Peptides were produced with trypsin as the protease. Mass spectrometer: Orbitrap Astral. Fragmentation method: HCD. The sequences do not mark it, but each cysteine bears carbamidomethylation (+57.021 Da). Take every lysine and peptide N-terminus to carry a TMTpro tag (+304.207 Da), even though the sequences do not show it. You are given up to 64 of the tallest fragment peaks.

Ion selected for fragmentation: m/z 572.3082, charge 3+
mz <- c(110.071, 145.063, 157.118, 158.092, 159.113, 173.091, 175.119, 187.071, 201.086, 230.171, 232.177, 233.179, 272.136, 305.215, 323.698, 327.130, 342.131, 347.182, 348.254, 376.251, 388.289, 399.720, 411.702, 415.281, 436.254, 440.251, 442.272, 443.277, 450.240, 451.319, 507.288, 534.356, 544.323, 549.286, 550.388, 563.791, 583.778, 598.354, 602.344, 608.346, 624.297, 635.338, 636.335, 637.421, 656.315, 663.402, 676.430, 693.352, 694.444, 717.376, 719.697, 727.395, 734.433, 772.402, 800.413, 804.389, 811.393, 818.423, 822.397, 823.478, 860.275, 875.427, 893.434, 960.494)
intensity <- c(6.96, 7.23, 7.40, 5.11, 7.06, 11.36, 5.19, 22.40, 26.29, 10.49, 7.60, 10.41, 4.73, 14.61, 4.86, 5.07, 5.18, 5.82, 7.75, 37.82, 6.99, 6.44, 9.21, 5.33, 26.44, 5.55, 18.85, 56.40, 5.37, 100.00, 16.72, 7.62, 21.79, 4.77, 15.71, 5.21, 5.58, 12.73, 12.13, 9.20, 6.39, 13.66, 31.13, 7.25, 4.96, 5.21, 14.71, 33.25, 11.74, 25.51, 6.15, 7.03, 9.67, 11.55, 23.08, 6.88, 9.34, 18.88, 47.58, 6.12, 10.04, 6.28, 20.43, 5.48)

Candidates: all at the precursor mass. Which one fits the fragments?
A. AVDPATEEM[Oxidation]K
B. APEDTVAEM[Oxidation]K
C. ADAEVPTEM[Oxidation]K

APEDTVAEM[Oxidation]K, candidate B. Matched b and y ions per candidate: 4 for A, 8 for B and 4 for C.

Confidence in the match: 0.99
Fragment matches:
451.319  y(1)
598.354  y(2)
727.395  y(3)
399.720  y(4)++
376.251  b(1)
602.344  b(3)
717.376  b(4)
818.423  b(5)
534.356  y(2)-CH4SO
663.402  y(3)-CH4SO
734.433  y(4)-CH4SO
440.251  y(5)-H2O++
800.413  b(5)-H2O
348.254  a(1)
342.131  int. PED
305.215  intact tag